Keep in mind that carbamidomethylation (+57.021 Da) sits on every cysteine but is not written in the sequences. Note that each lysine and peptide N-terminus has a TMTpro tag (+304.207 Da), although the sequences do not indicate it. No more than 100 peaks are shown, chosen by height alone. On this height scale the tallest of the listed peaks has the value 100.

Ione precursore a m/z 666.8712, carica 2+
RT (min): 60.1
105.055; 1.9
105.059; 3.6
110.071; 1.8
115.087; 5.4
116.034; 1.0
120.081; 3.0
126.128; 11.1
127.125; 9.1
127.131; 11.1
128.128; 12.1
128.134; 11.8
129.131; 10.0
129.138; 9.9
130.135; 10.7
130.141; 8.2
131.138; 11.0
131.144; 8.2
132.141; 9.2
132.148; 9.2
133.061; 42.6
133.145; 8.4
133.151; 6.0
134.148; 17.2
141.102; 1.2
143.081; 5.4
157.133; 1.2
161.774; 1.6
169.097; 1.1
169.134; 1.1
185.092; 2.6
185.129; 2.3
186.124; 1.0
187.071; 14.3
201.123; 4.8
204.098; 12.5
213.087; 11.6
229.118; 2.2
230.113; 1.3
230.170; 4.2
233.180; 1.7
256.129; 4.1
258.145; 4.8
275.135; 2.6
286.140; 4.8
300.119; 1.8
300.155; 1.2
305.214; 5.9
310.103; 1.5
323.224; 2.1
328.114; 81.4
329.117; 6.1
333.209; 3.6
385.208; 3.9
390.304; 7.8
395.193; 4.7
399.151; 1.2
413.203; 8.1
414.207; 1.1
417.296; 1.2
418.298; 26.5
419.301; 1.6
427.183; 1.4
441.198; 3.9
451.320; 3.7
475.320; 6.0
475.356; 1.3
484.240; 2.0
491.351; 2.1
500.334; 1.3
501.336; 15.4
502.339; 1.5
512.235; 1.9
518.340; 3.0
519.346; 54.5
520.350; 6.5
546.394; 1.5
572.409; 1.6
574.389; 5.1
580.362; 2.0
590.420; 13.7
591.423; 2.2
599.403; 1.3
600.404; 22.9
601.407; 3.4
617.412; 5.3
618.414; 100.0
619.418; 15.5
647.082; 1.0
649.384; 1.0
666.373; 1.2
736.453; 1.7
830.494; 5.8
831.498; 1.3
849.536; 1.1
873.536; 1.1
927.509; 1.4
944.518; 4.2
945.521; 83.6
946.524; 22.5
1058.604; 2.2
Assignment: LTVPDDIAAN
Match confidence: confident, 99%
Modified residues: only the fixed ones
Calculated monoisotopic mass: 1331.7257 Da
Precursor mass error: +1.6 ppm
Bond coverage: 7 of 9
Organism: Homo sapiens
Observed mass: 1331.728 Da
Termini: one end was not made by the enzyme
Order not shown by the fragments: P4-D5, A9-N10
Annotation:
- b3, 618.414
- b6, 945.521
- int(PDD), 328.114
- b2, 519.346
- b1, 418.298
- b3-H2O, 600.404
- b6 iso1, 946.524
- reporter, 134.148
- b3 iso1, 619.418
- b2-H2O, 501.336
- y2-NH3, 187.071
- a3, 590.420
- y2, 204.098
- reporter, 128.128
- reporter, 128.134
- int(PD), 213.087
- reporter, 126.128
- reporter, 127.131
- reporter, 131.138
- reporter, 130.135
- reporter, 129.131
- reporter, 129.138
- reporter, 132.141
- reporter, 132.148
- reporter, 127.125
- reporter, 133.145
- reporter, 131.144
- reporter, 130.141
- int(TVPD), 413.203
- a1, 390.304
- b2 iso1, 520.350
- int(PDD) iso1, 329.117
- reporter, 133.151
- tag ion, 305.214
- b5, 830.494
- int(AA), 143.081
- int(AA-CO), 115.087
- int(TV), 201.123
- int(PDDI), 441.198
- b3-H2O iso1, 601.407
- int(PD-CO), 185.092
- y3, 275.135
- int(IA), 185.129
- int(DI), 229.118
- a3 iso1, 591.423
- b7, 1058.604
- a2, 491.351
- int(PDDIA), 512.235
- b1 iso1, 419.301
- b2-H2O iso1, 502.339
- b6-H2O, 927.509
- int(VPDD), 427.183
- b5 iso1, 831.498
- int(DIA), 300.155
- int(IA-CO), 157.133
- int(TVPD) iso1, 414.207
- y1-NH3, 116.034

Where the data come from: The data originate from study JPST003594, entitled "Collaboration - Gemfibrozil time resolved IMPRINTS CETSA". The sample was prepared from Homo sapiens. Time-resolved IMPRINTS-CETSA (thermal shift proteomics) study of PC3 prostate cancer cells treated with 1 mM gemfibrozil, to find proteins whose thermal stability changes over time after treatment. DMSO control and four treatment times (30 min, 2 h, 6 h, 12 h) in three biological replicates were TMT16-multiplexed per heating temperature and fractionated before LC-MS. Experimental condition: strain: PC3; fraction: 5. Proteolysis was carried out with trypsin. Fragmentation: HCD; instrument: Q Exactive.